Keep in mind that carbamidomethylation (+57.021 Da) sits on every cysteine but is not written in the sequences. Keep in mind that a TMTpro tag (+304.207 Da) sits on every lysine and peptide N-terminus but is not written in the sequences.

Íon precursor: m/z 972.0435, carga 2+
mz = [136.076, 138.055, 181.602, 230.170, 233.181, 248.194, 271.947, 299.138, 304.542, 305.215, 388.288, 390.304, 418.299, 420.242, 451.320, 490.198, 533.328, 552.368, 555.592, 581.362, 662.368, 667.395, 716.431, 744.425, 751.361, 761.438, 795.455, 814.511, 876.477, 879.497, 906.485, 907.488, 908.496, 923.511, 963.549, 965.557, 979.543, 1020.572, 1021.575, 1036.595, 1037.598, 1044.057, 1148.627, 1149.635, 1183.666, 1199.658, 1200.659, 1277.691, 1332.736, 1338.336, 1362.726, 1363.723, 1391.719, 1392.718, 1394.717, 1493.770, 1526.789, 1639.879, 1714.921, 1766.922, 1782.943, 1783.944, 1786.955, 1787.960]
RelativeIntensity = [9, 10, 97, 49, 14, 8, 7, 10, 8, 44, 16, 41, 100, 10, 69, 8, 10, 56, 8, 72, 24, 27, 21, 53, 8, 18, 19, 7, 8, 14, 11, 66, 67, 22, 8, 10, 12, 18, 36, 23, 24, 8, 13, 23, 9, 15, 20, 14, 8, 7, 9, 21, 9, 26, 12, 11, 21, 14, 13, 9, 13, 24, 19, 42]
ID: LYYYIQQDTK
Confidence in the match: confident, 99%
Mass error: +1.4 ppm
Explained intensity: 57%
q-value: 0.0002
Protein match: Annexin A2 (Anxa2, P07356)
Residues the ladder does not order: none
Identified fragments:
136.08 imm(Y)
305.22 cleaved tag
390.30 a1
418.30 b1
451.32 y1
490.20 int(YYY)
552.37 y2
581.36 b2
667.40 y3
716.43 a3
744.43 b3
795.46 y4
879.50 a4
906.49 y5-NH3
907.49 b4
908.50 b4 iso1
923.51 y5
1020.57 b5
1036.60 y6
1037.60 y6 iso1
1148.63 b6
1199.66 y7
1200.66 y7 iso1
1362.73 y8
1363.72 a8
1391.72 b8

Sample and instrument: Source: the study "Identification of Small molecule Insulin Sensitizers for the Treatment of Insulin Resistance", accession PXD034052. The analysed material came from Mus musculus. Reduction, alkylation, SP3 cleanup, trypsin/Lys-C digestion, TMTpro-16plex labelling, pooling, basic pH reverse-phase fractionation (24 fractions, 12 analysed), stage-tip desalting, LC-MS/MS on Orbitrap Eclipse. The sample: multiplex: pooled TMTpro-16plex channels of mixed experimental conditions. The proteins underwent trypsin digestion. The fragmentation method was HCD, and the measurements were made on Orbitrap Eclipse.